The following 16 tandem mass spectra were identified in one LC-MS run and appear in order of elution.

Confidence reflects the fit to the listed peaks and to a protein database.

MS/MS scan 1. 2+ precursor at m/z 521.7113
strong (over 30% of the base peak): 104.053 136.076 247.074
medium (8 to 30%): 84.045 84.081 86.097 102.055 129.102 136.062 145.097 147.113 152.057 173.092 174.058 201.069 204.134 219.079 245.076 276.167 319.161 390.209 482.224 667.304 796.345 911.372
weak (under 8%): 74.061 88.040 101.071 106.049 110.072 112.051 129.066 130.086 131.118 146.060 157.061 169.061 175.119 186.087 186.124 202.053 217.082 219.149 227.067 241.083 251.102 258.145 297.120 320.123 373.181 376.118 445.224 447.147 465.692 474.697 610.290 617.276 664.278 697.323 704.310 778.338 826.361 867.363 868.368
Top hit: MDEGQYDGK
Match confidence: very high, 99%
Modifications: none
Chemical formula: C42H63N11O18S
Precursor error: +0.7 ppm
Explained intensity: 63%
Peaks accounted for: M immonium 104.053; Y immonium 136.076; b2+ 247.074; y8+ 911.372; y2+ 204.134; a2+ 219.079; y6+ 667.304; y7+ 796.345; y3+ 319.161; y4+ 482.224; y1-H2O+ 129.102; E immonium 102.055; K-NH3 immonium 84.081; E-H2O immonium 84.045; internal DE 245.076; y1+ 147.113; y7-H2O+ 778.338; Q immonium 101.071; internal GQ 186.087; y1-NH3+ 130.086; b3+ 376.118; internal DE-CO 217.082; D immonium 88.040; y2-H2O+ 186.124; internal DE-H2O 227.067

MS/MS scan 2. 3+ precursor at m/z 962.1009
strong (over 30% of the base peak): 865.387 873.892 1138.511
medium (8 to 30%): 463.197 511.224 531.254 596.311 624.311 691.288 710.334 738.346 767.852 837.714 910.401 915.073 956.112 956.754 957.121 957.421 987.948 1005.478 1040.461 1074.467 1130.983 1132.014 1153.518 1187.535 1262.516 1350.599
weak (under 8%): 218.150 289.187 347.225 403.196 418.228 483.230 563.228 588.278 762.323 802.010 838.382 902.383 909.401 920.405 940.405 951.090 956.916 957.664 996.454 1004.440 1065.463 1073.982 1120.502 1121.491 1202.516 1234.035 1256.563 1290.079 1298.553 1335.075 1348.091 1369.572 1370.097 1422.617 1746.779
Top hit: AASGSHLNGDLDPDDREEGAASTAEEAAK
Match confidence: high, 90%
Modifications: none
Chemical formula: C115H182N36O51
Precursor error: +1.9 ppm
Explained intensity: 61%
Protein: Methionine aminopeptidase 2 (METAP2, P50579)
Peaks accounted for: y17++ 873.892; b12+ 1138.511; y17-NH3++ 865.387; y15++ 767.852; y22++ 1130.983; b10+ 910.401; b7+ 624.311; y23++ 1187.535; y14++ 710.334; b22-H2O++ 1074.467; y19++ 987.948; b6+ 511.224; b14+ 1350.599; b8+ 738.346; a7+ 596.311; y11+ 1005.478; b12-NH3+ 1121.491; a6+ 483.230; y21++ 1073.982; y3+ 289.187; y2+ 218.150; y4+ 418.228; b20++ 1004.440; b26++ 1298.553; b25++ 1234.035; b12-H2O+ 1120.502; b18++ 940.405; y21-NH3++ 1065.463; y17+ 1746.779

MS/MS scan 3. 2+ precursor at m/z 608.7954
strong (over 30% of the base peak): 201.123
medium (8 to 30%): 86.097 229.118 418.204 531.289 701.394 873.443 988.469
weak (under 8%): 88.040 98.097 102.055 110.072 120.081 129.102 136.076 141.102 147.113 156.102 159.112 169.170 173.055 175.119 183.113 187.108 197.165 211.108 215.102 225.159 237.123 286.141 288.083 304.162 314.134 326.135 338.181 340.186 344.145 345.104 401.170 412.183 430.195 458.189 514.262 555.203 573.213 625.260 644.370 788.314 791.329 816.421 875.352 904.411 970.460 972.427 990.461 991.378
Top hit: DIDGDGILNER
Match confidence: very high, 99%
Modifications: none
Chemical formula: C49H81N15O21
Precursor error: +2.5 ppm
Explained intensity: 81%
Protein: Thrombospondin-1 (THBS1, P07996)
Peaks accounted for: a2+ 201.123; y9+ 988.469; y4+ 531.289; y6+ 701.394; b2+ 229.118; L/I immonium 86.097; y8+ 873.443; y3+ 418.204; y1+ 175.119; b3+ 344.145; y7+ 816.421; a1+ 88.040; b3-H2O+ 326.135; y5+ 644.370; y2+ 304.162; y9-H2O+ 970.460; internal DGD 288.083; internal DG 173.055; internal DGDG 345.104; E immonium 102.055; b4+ 401.170; b2-H2O+ 211.108; b6+ 573.213; internal IDG 286.141; y4-NH3+ 514.262; b6-H2O+ 555.203

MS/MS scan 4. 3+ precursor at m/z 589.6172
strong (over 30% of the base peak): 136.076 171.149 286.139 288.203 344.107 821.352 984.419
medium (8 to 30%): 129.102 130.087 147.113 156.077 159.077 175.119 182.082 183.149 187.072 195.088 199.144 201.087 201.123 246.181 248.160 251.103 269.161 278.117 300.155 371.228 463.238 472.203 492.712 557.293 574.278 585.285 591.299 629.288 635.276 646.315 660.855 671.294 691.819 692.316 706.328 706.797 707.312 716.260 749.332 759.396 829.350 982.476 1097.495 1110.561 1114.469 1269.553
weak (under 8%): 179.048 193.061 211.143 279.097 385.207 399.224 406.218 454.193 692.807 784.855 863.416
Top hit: VVGELGDIYDDQGHIH
Match confidence: very high, 99%
Modifications: none
Chemical formula: C77H115N21O27
Precursor error: +1.5 ppm
Explained intensity: 57%
Protein: DNA-directed RNA polymerase I subunit RPA43 (POLR1F, Q3B726)
Peaks accounted for: a2+ 171.149; y8+ 984.419; Y immonium 136.076; internal VGE 286.139; y7+ 821.352; internal YD-CO 251.103; b2+ 199.144; y11+ 1269.553; internal GE 187.072; y1+ 156.077; y6+ 706.328; internal GEL 300.155; y9+ 1097.495; y2+ 269.161; y12++ iso1 692.316; internal GH 195.088; y5+ 591.299; y5-NH3+ 574.278; y11++ 635.276; y4+ 463.238; internal GE-CO 159.077; y12++ 691.819; y8++ 492.712; y3+ 406.218; y14++ 784.855; internal YD 279.097; b4+ 385.207; internal VGEL 399.224

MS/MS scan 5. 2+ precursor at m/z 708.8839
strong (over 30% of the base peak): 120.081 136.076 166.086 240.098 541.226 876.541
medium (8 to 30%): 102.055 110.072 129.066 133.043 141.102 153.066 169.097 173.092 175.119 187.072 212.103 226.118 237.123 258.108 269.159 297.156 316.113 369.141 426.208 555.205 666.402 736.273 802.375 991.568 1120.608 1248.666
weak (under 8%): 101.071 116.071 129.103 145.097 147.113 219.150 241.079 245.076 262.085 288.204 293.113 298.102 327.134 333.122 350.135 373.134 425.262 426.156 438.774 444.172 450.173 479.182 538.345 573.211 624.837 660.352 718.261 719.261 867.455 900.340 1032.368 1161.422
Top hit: PAGAEDPLGAIHLR
Match confidence: very high, 99%
Modifications: none
Chemical formula: C62H101N19O19
Precursor error: +0.8 ppm
Explained intensity: 47%
Protein: Pleckstrin (PLEK, P08567)
Peaks accounted for: y8+ 876.541; b6+ 541.226; internal GAE-H2O 240.098; a2+ 141.102; b3+ 226.118; b2+ 169.097; b4+ 297.156; internal AED 316.113; y9+ 991.568; y6+ 666.402; y1+ 175.119; internal GAE 258.108; y10+ 1120.608; a4+ 269.159; E immonium 102.055; y12+ 1248.666; H immonium 110.072; y3+ 425.262; y8++ 438.774; y2+ 288.204; internal GAED 373.134; y4+ 538.345; internal AED-H2O 298.102; y12++ 624.837; y13++ 660.352

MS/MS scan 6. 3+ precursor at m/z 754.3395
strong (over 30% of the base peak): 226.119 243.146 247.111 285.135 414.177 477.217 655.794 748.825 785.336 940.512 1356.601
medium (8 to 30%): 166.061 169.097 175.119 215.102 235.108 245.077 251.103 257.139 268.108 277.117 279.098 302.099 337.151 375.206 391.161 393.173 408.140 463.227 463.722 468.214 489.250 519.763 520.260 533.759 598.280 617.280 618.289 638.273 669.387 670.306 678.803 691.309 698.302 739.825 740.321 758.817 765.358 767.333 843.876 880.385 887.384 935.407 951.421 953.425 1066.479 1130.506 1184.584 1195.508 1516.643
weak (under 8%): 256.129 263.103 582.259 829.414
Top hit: FHEFHSPALEDADFENKPM
Match confidence: very high, 99%
Modifications: none
Chemical formula: C102H141N25O32S
Precursor error: +3.2 ppm
Explained intensity: 64%
Protein: EH domain-containing protein 4 (EHD4, Q9H223)
Peaks accounted for: y2+ 247.111; b2+ 285.135; b8++ 477.217; b11++ 655.794; b6+ 785.336; b3+ 414.177; b13++ 748.825; internal NK 243.146; b8+ 953.425; b9++ 533.759; y6+ 765.358; b10++ 598.280; y7+ 880.385; b5+ 698.302; b12++ 691.309; y4+ 489.250; y5+ 618.289; y8+ 951.421; y3+ 375.206; a2+ 257.139; a5+ 670.306; internal EF 277.117; b6++ 393.173; internal PA 169.097; internal DF-CO 235.108; internal FEN 391.161; internal ED 245.077; b8-H2O++ 468.214; b13-H2O++ iso1 740.321; b13-H2O++ 739.825; internal DAD 302.099; b8-H2O+ 935.407; internal SPA 256.129; internal DF 263.103

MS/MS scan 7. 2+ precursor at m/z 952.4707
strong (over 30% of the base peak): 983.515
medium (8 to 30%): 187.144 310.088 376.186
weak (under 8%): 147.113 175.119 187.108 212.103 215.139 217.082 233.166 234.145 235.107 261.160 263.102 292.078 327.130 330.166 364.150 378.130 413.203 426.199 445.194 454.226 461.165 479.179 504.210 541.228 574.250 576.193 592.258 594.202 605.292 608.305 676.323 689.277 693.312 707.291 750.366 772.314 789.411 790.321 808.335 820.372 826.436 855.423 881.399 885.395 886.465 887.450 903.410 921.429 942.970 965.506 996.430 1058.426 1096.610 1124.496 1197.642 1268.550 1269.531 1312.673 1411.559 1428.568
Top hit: TLDDFDTLPPLGQDAASK
Match confidence: very high, 99%
Modifications: none
Chemical formula: C83H130N20O31
Precursor error: +3.0 ppm
Explained intensity: 62%
Protein: Talin-1 (TLN1, Q9Y490)
Peaks accounted for: y10+ 983.515; a2+ 187.144; b7-H2O+ 790.321; y10-H2O+ 965.506; y9+ 886.465; y7+ 676.323; y13+ 1312.673; b2+ 215.139; b6+ 707.291; y11+ 1096.610; b4+ 445.194; b8-H2O+ 903.410; internal PPLGQD 608.305; b7+ 808.335; b5-H2O+ 574.250; y12+ 1197.642; internal DF 263.102; b6-H2O+ 689.277; b3+ 330.166; b8+ 921.429; internal DT 217.082; y8+ 789.411; internal DDF 378.130; internal DFDT 479.179; internal FDT 364.150; b5+ 592.258; y1+ 147.113; internal DF-CO 235.107; y2+ 234.145

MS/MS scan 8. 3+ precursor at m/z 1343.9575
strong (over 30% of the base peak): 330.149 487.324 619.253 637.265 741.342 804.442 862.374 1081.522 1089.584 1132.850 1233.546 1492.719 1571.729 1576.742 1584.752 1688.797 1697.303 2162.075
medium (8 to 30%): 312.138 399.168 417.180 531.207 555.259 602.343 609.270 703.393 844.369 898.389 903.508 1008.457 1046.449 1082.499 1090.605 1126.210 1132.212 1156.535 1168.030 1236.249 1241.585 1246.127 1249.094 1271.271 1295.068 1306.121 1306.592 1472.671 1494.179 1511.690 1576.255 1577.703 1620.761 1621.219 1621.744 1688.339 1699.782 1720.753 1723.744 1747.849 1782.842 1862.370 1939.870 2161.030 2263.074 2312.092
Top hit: GYSPMTPGAPSPGGYNPHTPGSGIEQNSSDWVTTDIQVK
Match confidence: high, 90%
Modifications: none
Chemical formula: C175H261N47O61S
Precursor error: +0.5 ppm
Explained intensity: 54%
Protein: Transcription elongation factor SPT5 (SUPT5H, O00267)
Peaks accounted for: y33++ 1697.303; y30++ 1584.752; b6+ 637.265; b6-H2O+ 619.253; y4+ 487.324; internal PMT 330.149; b9+ 862.374; y7+ 804.442; y13+ 1492.719; y9+ 1089.584; y33-NH3++ 1688.797; b9-H2O+ 844.369; y14+ 1620.761; a6+ 609.270; y20+ 2161.030; y36+++ 1241.585; y6+ 703.393; y8+ 903.508; internal PMTPGA 555.259; internal SPMT 417.180; internal PMT-H2O 312.138; y5+ 602.343; y30-NH3++ 1576.255; y34++ 1747.849; b11+ 1046.449

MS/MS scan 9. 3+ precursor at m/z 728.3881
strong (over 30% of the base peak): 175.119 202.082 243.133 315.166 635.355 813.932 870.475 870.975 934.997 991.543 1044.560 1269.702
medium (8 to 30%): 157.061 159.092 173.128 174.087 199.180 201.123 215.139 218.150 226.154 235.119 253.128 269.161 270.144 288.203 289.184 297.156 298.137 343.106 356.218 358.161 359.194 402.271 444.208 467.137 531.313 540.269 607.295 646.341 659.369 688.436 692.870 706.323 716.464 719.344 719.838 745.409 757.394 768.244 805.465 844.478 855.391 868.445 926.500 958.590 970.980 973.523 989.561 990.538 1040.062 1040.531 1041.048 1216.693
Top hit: NSLELLEDPKAEVVDEIAAK
Match confidence: very high, 99%
Modifications: none
Chemical formula: C95H159N23O35
Precursor error: +2.6 ppm
Explained intensity: 67%
Protein: Nuclear protein localization protein 4 homolog (NPLOC4, Q8TAT6)
Peaks accounted for: y12++ 635.355; y17++ 934.997; y16++ iso1 870.975; y18++ 991.543; y16++ 870.475; y15++ 813.932; b3+ 315.166; internal LE 243.133; y12+ 1269.702; b2+ 202.082; y10+ 1044.560; a2+ 174.087; internal LE-CO 215.139; b3-H2O+ 297.156; y7+ 745.409; y2-NH3+ 201.123; y3+ 289.184; b4+ 444.208; internal PK 226.154; y2+ 218.150; y9+ 973.523; y14++ 757.394; b3-NH3+ 298.137; internal LED 358.161; internal LEL 356.218; y6+ 646.341; y8+ 844.478; y5+ 531.313; y4+ 402.271; y13++ 692.870; b5-NH3+ 540.269

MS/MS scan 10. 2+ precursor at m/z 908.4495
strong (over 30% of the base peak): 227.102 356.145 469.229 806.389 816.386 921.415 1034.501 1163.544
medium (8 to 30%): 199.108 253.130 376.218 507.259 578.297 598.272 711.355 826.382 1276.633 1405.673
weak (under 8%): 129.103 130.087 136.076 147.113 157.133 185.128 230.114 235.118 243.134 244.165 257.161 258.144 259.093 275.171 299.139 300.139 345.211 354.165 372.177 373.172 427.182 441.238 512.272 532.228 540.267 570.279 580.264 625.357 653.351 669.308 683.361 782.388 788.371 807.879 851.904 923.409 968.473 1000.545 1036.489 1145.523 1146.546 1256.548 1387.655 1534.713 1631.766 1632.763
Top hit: LAPEELELDPMAMTQK
Match confidence: very high, 99%
Modifications: none
Chemical formula: C78H130N18O27S2
Precursor error: +2.8 ppm
Explained intensity: 85%
Protein: Splicing factor 3B subunit 2 (SF3B2, Q13435)
Peaks accounted for: y7+ 806.389; internal PEE 356.145; y8+ 921.415; internal PE 227.102; y14++ 816.386; y10+ 1163.544; y9+ 1034.501; internal PEEL 469.229; internal PEELE 598.272; y11+ 1276.633; y3+ 376.218; internal PE-CO 199.108; y12+ 1405.673; y4+ 507.259; y5+ 578.297; internal PEELEL 711.355; b5+ 540.267; internal EEL 372.177; y13+ 1534.713; y2-NH3+ 258.144; y2+ 275.171; internal EL 243.134; y14-NH3++ 807.879; b6+ 653.351; y1+ 147.113; a2+ 157.133; b7+ 782.388; internal EE 259.093; y14+ iso1 1632.763; y10-H2O+ 1145.523; y12-H2O+ 1387.655; y15++ 851.904; internal EEL-H2O 354.165; y1-H2O+ 129.103; internal PMA 300.139; a6+ 625.357; y14+ 1631.766; internal TQ 230.114; a5+ 512.272; internal APEE 427.182; y1-NH3+ 130.087; y2-H2O+ 257.161; b2+ 185.128; internal PMAMT 532.228

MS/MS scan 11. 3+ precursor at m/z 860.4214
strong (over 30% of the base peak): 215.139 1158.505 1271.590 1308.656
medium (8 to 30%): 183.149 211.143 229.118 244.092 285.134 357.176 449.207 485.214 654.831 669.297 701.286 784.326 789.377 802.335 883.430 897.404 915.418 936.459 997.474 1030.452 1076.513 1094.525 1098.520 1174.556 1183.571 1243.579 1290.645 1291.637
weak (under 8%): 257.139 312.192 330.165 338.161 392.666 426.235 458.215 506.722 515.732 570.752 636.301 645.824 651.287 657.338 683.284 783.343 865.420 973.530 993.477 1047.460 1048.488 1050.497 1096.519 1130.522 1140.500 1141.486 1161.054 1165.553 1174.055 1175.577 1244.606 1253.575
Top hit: HFAESETLDQLPLTNPEHFGTPV
Match confidence: very high, 99%
Modifications: none
Chemical formula: C116H171N29O38
Precursor error: +3.2 ppm
Explained intensity: 82%
Peaks accounted for: y2+ 215.139; y12+ 1308.656; b10+ 1158.505; b11+ 1271.590; b7+ 802.335; b9+ 1030.452; b7-H2O+ 784.326; y8+ 883.430; b2+ 285.134; b6+ 701.286; b8+ 915.418; y9+ 997.474; y12++ 654.831; b21-H2O++ iso1 1174.556; b8-H2O++ 449.207; internal LP-CO 183.149; internal DQ 244.092; b4+ 485.214; y12-NH3+ 1291.637; y10+ 1098.520; internal PEHFGT 669.297; y12-H2O+ 1290.645; internal LDQ 357.176; internal LP 211.143; b8-H2O+ 897.404; internal LD 229.118; b21-H2O++ 1174.055; y6+ 657.338; b9-H2O++ 506.722; b8++ 458.215; b9++ 515.732; y12-H2O++ 645.824; b11++ 636.301; b7-H2O++ 392.666; b10-H2O+ 1140.500; internal PLTN 426.235; internal TLD 330.165; b3-H2O+ 338.161; internal PLT 312.192; a2+ 257.139; b11-H2O+ 1253.575; b6-H2O+ 683.284; b10-H2O++ 570.752; y8-H2O+ 865.420; b10-NH3+ 1141.486

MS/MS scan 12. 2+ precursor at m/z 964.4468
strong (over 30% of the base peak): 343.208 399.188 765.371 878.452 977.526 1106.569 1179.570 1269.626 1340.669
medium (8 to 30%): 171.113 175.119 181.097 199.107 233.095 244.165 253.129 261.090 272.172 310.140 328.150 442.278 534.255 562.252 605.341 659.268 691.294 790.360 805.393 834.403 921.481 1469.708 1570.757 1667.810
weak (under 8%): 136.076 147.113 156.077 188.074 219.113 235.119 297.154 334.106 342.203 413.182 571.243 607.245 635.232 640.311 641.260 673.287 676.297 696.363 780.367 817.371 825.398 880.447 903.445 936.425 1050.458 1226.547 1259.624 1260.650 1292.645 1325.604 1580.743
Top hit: MEPTEAYEVLC[Carbamidomethyl]YVPAR
Match confidence: high, 90%
Modifications: carbamidomethylation on C11
Chemical formula: C85H130N20O27S2
Precursor error: -3.4 ppm
Explained intensity: 73%
Protein: Coatomer subunit gamma-1 (COPG1, Q9Y678)
Peaks accounted for: y3+ 343.208; y7+ 878.452; y10+ 1269.626; y9+ 1106.569; y11+ 1340.669; y6+ 765.371; y8+ 977.526; internal PTEA 399.188; internal EPT-H2O 310.140; y4+ 442.278; y14+ 1667.810; y12+ 1469.708; internal EPT 328.150; y5+ 605.341; internal PT 199.107; y14++ 834.403; a2+ 233.095; internal PTEAYE 691.294; b2+ 261.090; y1+ 175.119; y13+ 1570.757; internal PTEAY 562.252; internal PT-CO 171.113; internal PT-H2O 181.097; b6+ 659.268; Y immonium 136.076; y14-H2O++ 825.398; b6-H2O+ 641.260; internal EVL 342.203

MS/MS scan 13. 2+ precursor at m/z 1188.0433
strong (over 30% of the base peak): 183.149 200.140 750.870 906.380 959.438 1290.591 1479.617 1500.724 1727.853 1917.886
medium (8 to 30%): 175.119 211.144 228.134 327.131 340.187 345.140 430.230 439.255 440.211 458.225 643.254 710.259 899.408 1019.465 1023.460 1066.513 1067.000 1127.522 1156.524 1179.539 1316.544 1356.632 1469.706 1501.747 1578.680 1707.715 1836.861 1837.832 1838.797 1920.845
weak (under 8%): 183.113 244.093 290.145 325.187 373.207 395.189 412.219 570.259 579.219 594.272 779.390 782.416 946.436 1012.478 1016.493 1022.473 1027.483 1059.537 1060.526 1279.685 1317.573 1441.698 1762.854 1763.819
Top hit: AGDTLPIEVYC[Carbamidomethyl]HLPVMC[Carbamidomethyl]EDR
Match confidence: very high, 99%
Modifications: carbamidomethylation on C11 and carbamidomethylation on C17
Chemical formula: C101H159N27O33S3
Precursor error: -1.5 ppm
Explained intensity: 53%
Protein: H/ACA ribonucleoprotein complex subunit 2 (NHP2, Q9NX24)
Peaks accounted for: y7+ 906.380; y15++ 959.438; internal LP-CO 183.149; y11+ 1479.617; y10+ 1316.544; y8+ 1019.465; b13+ 1469.706; internal LP 211.144; y1+ 175.119; b5+ 458.225; b4+ 345.140; parent-NH3++ 1179.539; y12+ 1578.680; y9+ 1156.524; b5-H2O+ 440.211; b12+ 1356.632; a5+ 430.230; y13+ 1707.715; internal PIEV 439.255; internal PIE 340.187; b4-H2O+ 327.131; y5+ 710.259; y4+ 579.219; y2+ 290.145; b3+ 244.093; b8-H2O+ 779.390; b10+ 1059.537

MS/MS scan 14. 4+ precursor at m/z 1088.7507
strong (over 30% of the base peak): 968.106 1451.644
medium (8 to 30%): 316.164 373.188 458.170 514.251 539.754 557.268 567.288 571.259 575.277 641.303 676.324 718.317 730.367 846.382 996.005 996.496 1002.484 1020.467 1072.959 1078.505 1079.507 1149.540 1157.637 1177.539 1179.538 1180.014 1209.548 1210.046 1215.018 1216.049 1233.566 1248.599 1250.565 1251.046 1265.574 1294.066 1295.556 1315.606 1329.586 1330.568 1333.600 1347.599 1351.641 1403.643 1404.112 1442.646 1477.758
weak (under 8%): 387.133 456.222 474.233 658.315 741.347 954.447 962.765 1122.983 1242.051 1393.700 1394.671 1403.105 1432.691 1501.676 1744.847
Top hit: TTPFQTTSSSLEAVPFASAANVAC[Carbamidomethyl]GEGDKDETQSHYFLC[Carbamidomethyl]K
Match confidence: high, 90%
Modifications: carbamidomethylation on C24 and carbamidomethylation on C39
Chemical formula: C187H283N49O67S2
Precursor error: +1.2 ppm
Explained intensity: 48%
Protein: Complement component C1q receptor (CD93, Q9NPY3)
Peaks accounted for: y26++ 1451.644; y26+++ 968.106; y23++ 1294.066; y18++ 1072.959; internal PFQ 373.188; b5+ 575.277; b8-H2O+ 846.382; y22++ 1250.565; y4+ 567.288; y24++ 1329.586; y21++ 1215.018; b13+ 1351.641; y10-NH3+ 1295.556; b6+ 676.324; b10-H2O+ 1020.467; y26-H2O++ 1442.646; y5+ 730.367; internal PFA 316.164; b5-H2O+ 557.268; internal TPFQ 474.233; y25++ 1403.105; y7+ 954.447; b6-H2O+ 658.315; y22-NH3++ 1242.051; b14-H2O+ 1432.691

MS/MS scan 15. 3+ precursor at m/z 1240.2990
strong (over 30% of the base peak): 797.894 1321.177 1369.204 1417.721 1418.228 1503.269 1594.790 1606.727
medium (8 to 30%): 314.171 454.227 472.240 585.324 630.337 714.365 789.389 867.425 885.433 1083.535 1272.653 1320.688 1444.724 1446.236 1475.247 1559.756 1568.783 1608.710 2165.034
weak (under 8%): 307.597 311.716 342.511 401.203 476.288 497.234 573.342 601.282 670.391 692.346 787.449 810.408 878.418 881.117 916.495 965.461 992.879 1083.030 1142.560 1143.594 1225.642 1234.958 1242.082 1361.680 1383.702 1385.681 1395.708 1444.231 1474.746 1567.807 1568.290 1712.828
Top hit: SALEALEGGGPPPPPALPTWSVPNGPSPEEVEQQKR
Match confidence: high, 90%
Modifications: none
Chemical formula: C165H256N44O54
Precursor error: +3.0 ppm
Explained intensity: 67%
Protein: Vasodilator-stimulated phosphoprotein (VASP, P50552)
Peaks accounted for: y26++ iso1 1418.228; y26++ 1417.721; y14++ 797.894; y25++ 1369.204; y14+ 1594.790; y29++ 1503.269; y24++ 1320.688; y27++ 1446.236; b5+ 472.240; b5-H2O+ 454.227; y28++ iso1 1475.247; b10+ 885.433; b6+ 585.324; b10-H2O+ 867.425; y14-NH3++ 789.389; y19+ 2165.034; b7+ 714.365; internal ALE 314.171; internal PPPAL 476.288; y28++ 1474.746; y12++ 692.346; y30++ 1567.807; y12+ 1383.702; b4+ 401.203; y19++ 1083.030; y7+ 916.495; y6+ 787.449; y9+ 1142.560; internal PPPPAL 573.342; b9-H2O+ 810.408

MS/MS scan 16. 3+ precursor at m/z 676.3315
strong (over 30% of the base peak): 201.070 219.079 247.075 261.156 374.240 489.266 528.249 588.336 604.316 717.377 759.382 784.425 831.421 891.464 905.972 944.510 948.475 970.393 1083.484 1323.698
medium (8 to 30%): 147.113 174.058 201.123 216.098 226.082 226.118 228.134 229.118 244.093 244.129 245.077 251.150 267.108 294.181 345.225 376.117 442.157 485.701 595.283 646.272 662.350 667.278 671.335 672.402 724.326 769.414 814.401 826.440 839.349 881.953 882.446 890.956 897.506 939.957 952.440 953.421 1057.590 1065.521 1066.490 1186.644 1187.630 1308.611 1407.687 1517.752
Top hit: MDENTLHEILNEVDLNK
Match confidence: very high, 99%
Modifications: none
Chemical formula: C85H139N23O32S
Precursor error: +2.4 ppm
Explained intensity: 67%
Protein: Glycerol-3-phosphate dehydrogenase, mitochondrial (GPD2, P43304)
Peaks accounted for: y16++ 948.475; y7+ 831.421; y2+ 261.156; b2+ 247.075; y4+ 489.266; y8+ 944.510; y3+ 374.240; a2+ 219.079; y5+ 588.336; y6+ 717.377; b8+ 970.393; b9+ 1083.484; y15++ iso1 891.464; y11+ 1323.698; y15-NH3++ 882.446; internal EN 244.093; y9+ 1057.590; y10+ 1186.644; y15++ 890.956; y16-NH3++ 939.957; y14++ 826.440; internal LH 251.150; y1+ 147.113; b8++ 485.701; y2-NH3+ 244.129; y15-H2O++ 881.953; y11++ 662.350; y13++ 769.414; internal DE 245.077; y7-NH3+ 814.401; internal LN 228.134; b3+ 376.117; internal HE 267.108; internal NT 216.098; internal EV 229.118; internal EV-CO 201.123; internal EN-H2O 226.082

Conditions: Sampled organism(s): Homo sapiens. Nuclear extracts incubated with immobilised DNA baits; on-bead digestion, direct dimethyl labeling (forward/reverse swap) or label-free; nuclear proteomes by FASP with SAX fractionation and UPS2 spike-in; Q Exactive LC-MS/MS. The sample: material: peripheral blood mononuclear cell nuclear extract; treatment: none (nuclear proteome); extract: nuclear extract, FASP digest; method: label-free, SAX fractionation; fraction: SAX pH 3. How were the ions fragmented? By HCD.